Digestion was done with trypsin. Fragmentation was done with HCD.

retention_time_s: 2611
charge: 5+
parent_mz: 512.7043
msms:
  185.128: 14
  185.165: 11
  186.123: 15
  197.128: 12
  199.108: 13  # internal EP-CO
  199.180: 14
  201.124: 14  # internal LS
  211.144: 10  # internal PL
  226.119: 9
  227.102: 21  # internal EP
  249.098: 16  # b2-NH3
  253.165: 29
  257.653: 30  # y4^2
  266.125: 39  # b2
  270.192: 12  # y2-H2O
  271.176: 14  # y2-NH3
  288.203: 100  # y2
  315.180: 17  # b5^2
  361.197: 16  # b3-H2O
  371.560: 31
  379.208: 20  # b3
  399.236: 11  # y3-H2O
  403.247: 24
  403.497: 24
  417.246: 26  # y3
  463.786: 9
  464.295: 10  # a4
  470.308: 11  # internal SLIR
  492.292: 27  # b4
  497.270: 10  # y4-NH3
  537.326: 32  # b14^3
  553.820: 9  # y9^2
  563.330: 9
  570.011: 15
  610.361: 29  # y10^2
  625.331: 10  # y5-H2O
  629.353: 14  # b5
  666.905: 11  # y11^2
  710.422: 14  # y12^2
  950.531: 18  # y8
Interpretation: HQIIHVK(+57.02)GGLSLIRPPLEPEIR, favoured
Precursor neutral mass: 2558.485 Da